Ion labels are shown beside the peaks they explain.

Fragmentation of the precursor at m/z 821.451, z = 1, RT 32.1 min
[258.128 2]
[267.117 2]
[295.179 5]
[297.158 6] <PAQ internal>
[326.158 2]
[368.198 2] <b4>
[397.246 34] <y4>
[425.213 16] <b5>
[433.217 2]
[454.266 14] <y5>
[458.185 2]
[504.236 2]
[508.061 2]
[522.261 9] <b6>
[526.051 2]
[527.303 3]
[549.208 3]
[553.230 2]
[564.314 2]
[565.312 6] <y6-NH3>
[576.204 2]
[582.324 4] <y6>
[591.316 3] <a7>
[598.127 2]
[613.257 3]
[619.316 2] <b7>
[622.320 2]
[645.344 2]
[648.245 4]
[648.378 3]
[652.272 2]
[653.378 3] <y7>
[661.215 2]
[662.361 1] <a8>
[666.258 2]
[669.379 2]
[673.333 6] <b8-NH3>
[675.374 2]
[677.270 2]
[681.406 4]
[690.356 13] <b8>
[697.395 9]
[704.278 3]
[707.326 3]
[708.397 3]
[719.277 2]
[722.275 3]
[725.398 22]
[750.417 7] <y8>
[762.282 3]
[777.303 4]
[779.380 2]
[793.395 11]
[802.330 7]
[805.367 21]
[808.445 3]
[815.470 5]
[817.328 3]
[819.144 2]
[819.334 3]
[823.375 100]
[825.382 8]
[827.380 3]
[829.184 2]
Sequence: APAQGPPAL
Estimated confidence: 99%
Alternative assignments: none
Elemental formula: C37H60N10O11; Cleavages seen: 8 of 8; Protein match: E3 ubiquitin-protein ligase NEURL3 (NEURL3, Q96EH8); Taxon: Homo sapiens; Observed mass: 820.444 Da

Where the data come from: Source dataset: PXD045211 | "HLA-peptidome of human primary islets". The specimen is from Homo sapiens. Experimental condition: material: pancreatic islets; clinical group: non-diabetic donor; treatment: none (untreated); extract: HLA class I-bound peptides (W6/32 immunoprecipitation). Proteolytic digestion was not part of the sample preparation. Recorded on timsTOF SCP.